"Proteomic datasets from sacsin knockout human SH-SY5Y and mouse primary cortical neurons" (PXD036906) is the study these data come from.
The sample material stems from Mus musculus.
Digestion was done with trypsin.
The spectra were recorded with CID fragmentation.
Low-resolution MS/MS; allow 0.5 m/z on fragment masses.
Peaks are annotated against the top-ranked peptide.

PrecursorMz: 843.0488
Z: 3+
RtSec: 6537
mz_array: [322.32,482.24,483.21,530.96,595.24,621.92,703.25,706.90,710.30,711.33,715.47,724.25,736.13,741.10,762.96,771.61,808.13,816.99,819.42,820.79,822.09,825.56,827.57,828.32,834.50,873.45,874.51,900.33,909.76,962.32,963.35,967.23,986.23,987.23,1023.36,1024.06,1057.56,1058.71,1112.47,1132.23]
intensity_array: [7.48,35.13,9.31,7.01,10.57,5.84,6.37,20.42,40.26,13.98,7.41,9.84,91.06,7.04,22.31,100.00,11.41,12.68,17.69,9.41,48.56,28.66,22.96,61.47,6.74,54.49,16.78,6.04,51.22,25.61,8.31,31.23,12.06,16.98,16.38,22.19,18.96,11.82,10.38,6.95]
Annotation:
322.32 y2+ +FR
482.24 y3+ +C[Carbamidomethyl]
595.24 y4+ +I
710.30 y5+ +D
873.45 y6+ +Y
1057.56 y8+ +AL
1112.47 b7+
736.13 b10++ +DNE
771.61 b11++ +A
828.32 b12++ +L
909.76 b13++ +Y
967.23 b14++ +D
1023.36 b15++ +I
900.33 b13-H2O++
483.21 y3+ 13C
711.33 y5+ 13C
874.51 y6+ 13C
1058.71 y8+ 13C
Best match: [TMT6plex]-TDETYC[Carbamidomethyl]IDNEALYDIC[Carbamidomethyl]FR, probable
Chemical formula: C106[13C]4H164N25[15N]O38S2
Precursor error: -0.0 ppm
Share of listed intensity explained: 64%
Observed mass: 2526.125 Da
Stretches of unproven order: T1-I7, D8-E10, F17-R18